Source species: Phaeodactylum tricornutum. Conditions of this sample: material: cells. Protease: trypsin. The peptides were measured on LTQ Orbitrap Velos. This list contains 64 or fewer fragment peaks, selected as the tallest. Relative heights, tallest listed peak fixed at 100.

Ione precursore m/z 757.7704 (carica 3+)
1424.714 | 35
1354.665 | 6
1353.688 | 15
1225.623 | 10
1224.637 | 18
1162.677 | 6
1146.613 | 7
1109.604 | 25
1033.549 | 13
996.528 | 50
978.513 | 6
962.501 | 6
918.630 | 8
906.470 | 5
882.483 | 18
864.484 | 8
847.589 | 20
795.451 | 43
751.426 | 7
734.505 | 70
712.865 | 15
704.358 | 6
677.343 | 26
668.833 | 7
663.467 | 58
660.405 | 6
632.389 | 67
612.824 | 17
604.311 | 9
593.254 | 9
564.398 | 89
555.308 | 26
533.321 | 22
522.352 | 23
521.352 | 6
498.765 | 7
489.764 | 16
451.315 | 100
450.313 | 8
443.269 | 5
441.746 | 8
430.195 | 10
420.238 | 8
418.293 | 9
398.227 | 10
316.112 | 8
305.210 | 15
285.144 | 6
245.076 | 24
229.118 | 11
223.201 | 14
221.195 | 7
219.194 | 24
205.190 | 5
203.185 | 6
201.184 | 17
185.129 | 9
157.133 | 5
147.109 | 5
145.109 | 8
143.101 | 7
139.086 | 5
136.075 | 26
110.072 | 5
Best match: (itraq8)-N(deam)IVYSNIDEAIAVLK(itraq8) [very strong, 99%]
Mods: an iTRAQ 8-plex tag on the N-terminus, deamidation on N1 and an iTRAQ 8-plex tag on K15
Chemical formula: C89[13C]14H171N23[15N]2O31
Calculated monoisotopic mass: 2270.2983 Da
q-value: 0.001
From protein: Large ribosomal subunit protein uL1c (rpl1, A0T0C1)
Position in protein: 17-31
Taxon: Phaeodactylum tricornutum
Measured neutral mass: 2270.289 Da
Order taken from the database: none
Assignments: 136.075 = Imm-Y; 157.133 = AI-CO internal; 185.129 = AI internal; 229.118 = ID internal; 245.076 = DE internal; 305.210 = cleaved tag; 316.112 = DEA internal; 420.238 = b1; 451.315 = y1; 533.321 = b2; 564.398 = y2; 632.389 = b3; 663.467 = y3; 734.505 = y4; 795.451 = b4; 847.589 = y5; 882.483 = b5; 918.630 = y6; 978.513 = b6-H2O; 996.528 = b6; 1109.604 = b7; 1224.637 = b8; 1353.688 = b9; 1424.714 = b10